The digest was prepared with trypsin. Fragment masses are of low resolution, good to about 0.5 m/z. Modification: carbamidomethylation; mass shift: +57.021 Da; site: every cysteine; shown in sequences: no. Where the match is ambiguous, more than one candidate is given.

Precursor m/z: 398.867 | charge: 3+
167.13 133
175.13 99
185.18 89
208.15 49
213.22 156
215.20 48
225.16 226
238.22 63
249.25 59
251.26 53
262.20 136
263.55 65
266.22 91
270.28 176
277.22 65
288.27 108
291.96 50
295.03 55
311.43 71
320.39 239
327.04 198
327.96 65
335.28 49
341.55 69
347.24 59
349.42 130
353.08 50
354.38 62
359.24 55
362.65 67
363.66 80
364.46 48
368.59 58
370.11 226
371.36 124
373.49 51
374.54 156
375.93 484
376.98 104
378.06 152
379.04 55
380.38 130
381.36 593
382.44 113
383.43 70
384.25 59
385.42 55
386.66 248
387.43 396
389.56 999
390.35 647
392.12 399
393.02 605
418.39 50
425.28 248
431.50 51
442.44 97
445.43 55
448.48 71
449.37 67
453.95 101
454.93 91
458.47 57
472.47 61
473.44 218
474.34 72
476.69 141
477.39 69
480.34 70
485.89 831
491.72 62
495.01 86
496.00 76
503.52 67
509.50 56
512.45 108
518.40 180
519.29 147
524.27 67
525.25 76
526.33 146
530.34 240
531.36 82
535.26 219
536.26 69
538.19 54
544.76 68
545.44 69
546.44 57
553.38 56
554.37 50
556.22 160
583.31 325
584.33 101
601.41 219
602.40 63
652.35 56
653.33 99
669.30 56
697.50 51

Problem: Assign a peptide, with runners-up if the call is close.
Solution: SHSEDLTHIR (prob. 99%)

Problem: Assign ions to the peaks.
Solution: 175.13 = y1, 225.16 = b2, 288.27 = y2, 320.39 = y5^2+, 378.06 = y6^2+, 393.02 = parent-H2O^3+, 425.28 = y3, 442.44 = y7^2+, 485.89 = y8^2+, 526.33 = y4, 556.22 = b5, 669.30 = b6